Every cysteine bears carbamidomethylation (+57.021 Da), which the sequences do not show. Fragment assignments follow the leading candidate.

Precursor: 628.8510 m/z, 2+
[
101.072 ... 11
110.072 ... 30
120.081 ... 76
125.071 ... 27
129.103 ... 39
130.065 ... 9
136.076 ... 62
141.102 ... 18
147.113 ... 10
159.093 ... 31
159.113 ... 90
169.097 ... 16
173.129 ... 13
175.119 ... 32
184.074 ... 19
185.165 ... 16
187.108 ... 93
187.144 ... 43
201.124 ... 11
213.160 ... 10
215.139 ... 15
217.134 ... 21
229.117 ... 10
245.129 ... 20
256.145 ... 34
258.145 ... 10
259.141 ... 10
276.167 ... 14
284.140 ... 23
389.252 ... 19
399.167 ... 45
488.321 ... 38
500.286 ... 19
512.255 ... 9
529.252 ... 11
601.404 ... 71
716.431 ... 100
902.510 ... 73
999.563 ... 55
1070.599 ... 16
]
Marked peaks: 276.17 is y_2 +SR[+14.0157] | 389.25 is y_3 +I | 488.32 is y_4 +V | 601.40 is y_5 +I | 716.43 is y_6 +D | 902.51 is y_7 +W | 999.56 is y_8 +P | 500.29 is y_8^2+ | 1070.60 is y_9 +A | 187.11 is b_2 +SV | 258.15 is b_3 +A | 259.14 is y_2-NH3 | 169.10 is b_2-H2O | 159.11 is a_2 | 173.13 is internal-IS-CO | 185.17 is internal-IV-CO | 201.12 is internal-IS | 213.16 is internal-IV | 229.12 is internal-DI | 256.15 is internal-PW-CO | 284.14 is internal-PW | 399.17 is internal-PWD | 512.26 is internal-PWDI | 159.09 is imm W
Putative IDs: {"SVAPWDIVISR[+14.0157]": "50%", "anything else": "50%"}

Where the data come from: Taxonomy: Neurospora crassa. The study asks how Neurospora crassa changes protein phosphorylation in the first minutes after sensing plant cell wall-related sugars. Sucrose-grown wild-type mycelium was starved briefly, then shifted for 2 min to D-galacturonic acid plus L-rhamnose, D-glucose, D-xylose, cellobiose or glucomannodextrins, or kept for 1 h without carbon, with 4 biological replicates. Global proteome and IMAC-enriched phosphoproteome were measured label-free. Conditions of this sample: strain: FGSC 2489; genotype: wild type; medium: Vogel's salts, pre-grown on 2% sucrose; treatment: D-galacturonic acid + L-rhamnose; dose: 1 mM each; time: 2 minute. Proteins were proteolysed with trypsin. Instrument of acquisition: Q Exactive.